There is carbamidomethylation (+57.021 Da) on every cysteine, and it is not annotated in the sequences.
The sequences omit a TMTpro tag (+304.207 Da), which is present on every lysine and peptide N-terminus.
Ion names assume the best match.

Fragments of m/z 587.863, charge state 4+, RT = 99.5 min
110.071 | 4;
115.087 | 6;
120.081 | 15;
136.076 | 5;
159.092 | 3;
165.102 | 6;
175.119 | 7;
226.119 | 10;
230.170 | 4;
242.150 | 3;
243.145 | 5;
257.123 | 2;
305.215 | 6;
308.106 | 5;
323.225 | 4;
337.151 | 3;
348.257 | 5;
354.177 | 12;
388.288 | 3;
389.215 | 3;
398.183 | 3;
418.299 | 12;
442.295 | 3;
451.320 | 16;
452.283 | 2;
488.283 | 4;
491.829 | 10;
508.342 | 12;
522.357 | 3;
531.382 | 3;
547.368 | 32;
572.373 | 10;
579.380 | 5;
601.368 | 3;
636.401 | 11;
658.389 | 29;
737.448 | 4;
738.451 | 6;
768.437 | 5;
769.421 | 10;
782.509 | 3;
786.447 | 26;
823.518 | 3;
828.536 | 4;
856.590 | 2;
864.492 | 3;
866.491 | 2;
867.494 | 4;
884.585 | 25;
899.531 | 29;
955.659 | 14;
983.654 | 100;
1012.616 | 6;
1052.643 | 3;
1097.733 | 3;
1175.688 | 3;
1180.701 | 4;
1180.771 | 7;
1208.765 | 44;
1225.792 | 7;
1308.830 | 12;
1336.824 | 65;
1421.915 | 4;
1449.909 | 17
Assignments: y1 +R (175.119), y3 +DV (389.215), y4 +V (488.283), y5 +L (601.368), y6 +G (658.389), y7 +Q (786.447), y8 +L (899.531), y9 +I (1012.616), b1 +F (452.283), b2 +K (884.585), b3 +V (983.654), b5 +PQ (1208.765), b6 +Q (1336.824), b7 +I (1449.909), y7-H2O (768.437), y7-NH3 (769.421), a2 (856.590), a3 (955.659), a5 (1180.771), a6 (1308.830), a7 (1421.915), internal PQ (226.119), internal QI (242.150), internal QQ (257.123), internal PQQ (354.177), imm(F) (120.081), cleaved tag (305.215)
Sequences that fit:
1. FKVPQQILQGLVDVR, almost certain, 99%
PTMs: only the fixed ones | Calculated mass: 2347.4237 Da | Explained intensity: 68% | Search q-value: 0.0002 | Protein: Monoacylglycerol lipase ABHD6 (Abhd6, Q5XI64) | Residues: 222-236 | Species: Rattus norvegicus | Precursor neutral mass: 2347.423 Da | Order not shown by the fragments: P4-Q5, D13-V14

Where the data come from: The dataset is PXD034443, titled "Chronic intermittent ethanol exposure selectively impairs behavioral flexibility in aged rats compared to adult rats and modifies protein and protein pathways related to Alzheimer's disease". The specimen is from Rattus norvegicus. Recorded for this sample: material: hippocampus; time: young adult (8 weeks old at start); tmt mix: ethanol gavage and water gavage rats; fraction: 2. Peptides were generated by digestion with trypsin. Data were collected on Q Exactive HF.